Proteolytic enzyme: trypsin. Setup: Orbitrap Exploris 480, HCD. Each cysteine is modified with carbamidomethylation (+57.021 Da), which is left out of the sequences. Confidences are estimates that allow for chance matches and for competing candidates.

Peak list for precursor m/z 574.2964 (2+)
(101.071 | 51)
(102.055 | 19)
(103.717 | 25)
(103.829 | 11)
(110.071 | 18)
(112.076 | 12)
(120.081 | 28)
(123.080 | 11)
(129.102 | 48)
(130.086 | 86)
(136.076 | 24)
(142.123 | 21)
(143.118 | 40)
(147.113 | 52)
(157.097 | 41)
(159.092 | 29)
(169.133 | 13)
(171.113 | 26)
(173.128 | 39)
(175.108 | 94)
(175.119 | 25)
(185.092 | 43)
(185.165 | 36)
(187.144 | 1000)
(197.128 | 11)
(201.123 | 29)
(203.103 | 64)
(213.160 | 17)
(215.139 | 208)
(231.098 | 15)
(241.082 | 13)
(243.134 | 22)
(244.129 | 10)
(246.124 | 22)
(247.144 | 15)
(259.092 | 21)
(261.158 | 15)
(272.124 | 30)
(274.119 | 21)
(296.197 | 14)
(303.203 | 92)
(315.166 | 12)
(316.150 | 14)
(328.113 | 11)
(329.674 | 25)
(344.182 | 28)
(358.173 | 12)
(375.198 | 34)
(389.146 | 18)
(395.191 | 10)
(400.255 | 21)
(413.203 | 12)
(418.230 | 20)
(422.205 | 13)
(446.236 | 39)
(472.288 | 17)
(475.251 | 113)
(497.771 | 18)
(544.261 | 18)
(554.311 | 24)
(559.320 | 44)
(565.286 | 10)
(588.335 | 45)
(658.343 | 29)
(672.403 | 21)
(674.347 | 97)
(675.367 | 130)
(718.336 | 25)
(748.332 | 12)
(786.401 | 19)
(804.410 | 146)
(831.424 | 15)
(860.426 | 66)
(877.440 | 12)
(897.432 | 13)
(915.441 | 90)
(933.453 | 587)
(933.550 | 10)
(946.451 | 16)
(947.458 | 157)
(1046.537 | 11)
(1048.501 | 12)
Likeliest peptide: TIEESLGDGVK
P(correct): 99%
Modifications: none | Formula: C48H82N12O20 | Explained intensity: 69% | Cleavages seen: 9 of 10 | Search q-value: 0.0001 | Precursor neutral mass: 1146.578 Da | Order not shown by the fragments: G9-V10
Identified fragments: 147.113 -> y1 +K, 303.203 -> y3 +GV, 418.230 -> y4 +D, 475.251 -> y5 +G, 588.335 -> y6 +L, 675.367 -> y7 +S, 804.410 -> y8 +E, 933.453 -> y9 +E, 1046.537 -> y10 +I, 215.139 -> b2 +TI, 344.182 -> b3 +E, 129.102 -> y1-18, 130.086 -> y1-17, 658.343 -> y7-17, 329.674 -> y7-17(2+), 786.401 -> y8-18, 915.441 -> y9-18, 197.128 -> b2-18, 187.144 -> a2, 565.286 -> p-18(2+), 143.118 -> int. LG-28, 157.097 -> int. GV, 171.113 -> int. LG, 173.128 -> int. SL-28, 201.123 -> int. SL, 231.098 -> int. EE-28, 241.082 -> int. EE-18, 243.134 -> int. IE, 259.092 -> int. EE, 272.124 -> int. DGV, 102.055 -> imm(E)